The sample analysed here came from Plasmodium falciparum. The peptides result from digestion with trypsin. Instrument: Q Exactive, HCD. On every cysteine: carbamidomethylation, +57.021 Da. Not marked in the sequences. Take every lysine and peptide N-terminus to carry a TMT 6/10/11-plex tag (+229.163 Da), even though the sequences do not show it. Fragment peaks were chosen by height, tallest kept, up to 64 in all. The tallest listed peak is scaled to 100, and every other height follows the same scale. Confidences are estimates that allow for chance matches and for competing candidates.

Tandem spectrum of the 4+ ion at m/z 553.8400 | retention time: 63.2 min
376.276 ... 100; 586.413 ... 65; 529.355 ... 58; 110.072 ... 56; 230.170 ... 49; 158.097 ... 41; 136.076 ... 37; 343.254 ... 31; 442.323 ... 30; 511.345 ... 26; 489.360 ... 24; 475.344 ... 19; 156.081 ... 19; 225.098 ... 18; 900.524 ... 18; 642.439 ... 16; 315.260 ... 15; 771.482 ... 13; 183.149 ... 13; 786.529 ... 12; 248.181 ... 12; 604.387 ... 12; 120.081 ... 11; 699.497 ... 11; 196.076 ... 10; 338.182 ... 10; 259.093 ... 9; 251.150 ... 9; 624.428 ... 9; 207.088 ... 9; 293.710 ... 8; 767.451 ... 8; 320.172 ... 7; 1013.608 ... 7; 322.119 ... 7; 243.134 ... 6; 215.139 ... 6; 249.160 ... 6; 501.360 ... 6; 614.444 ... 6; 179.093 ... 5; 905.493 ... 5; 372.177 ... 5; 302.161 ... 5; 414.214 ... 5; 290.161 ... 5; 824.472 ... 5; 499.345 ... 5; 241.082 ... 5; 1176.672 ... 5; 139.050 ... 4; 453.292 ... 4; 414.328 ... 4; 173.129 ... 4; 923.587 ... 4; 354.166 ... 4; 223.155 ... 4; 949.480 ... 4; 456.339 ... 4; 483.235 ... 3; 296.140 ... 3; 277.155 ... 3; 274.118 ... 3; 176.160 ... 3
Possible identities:
- IVSIEEIYLHSLPIK: 0.99
Mods: only the fixed ones
Formula: C99[13C]8H176N20[15N]2O27
Calculated mass: 2211.3284 Da
Precursor mass error: +1.1 ppm
Explained intensity: 77%
Source protein: Small ribosomal subunit protein uS5 (PF3D7_1447000, Q8IL02)
Position in protein: 56-70
Organism: Plasmodium falciparum
Order taken from the database: none
Fragment annotation:
- 376.276: y1
- 586.413: y3
- 529.355: b3
- 110.072: immonium H
- 230.170: cleaved tag
- 136.076: immonium Y
- 343.254: b1
- 442.323: b2
- 511.345: b3-H2O
- 489.360: y2
- 225.098: HS internal
- 900.524: b6
- 642.439: b4
- 315.260: a1
- 771.482: b5
- 786.529: y5
- 699.497: y4
- 338.182: LHS internal
- 259.093: EE internal
- 251.150: LH internal
- 624.428: b4-H2O
- 207.088: HS-H2O internal
- 293.710: y3++
- 320.172: LHS-H2O internal
- 1013.608: b7
- 243.134: IE internal
- 215.139: IE-CO internal
- 249.160: IY-CO internal
- 501.360: a3
- 614.444: a4
- 372.177: IEE internal
- 414.214: YLH internal
- 241.082: EE-H2O internal
- 1176.672: b8
- 453.292: y6-H2O++
- 414.328: a2
- 923.587: y6
- 354.166: IEE-H2O internal
- 223.155: LH-CO internal
- 277.155: IY internal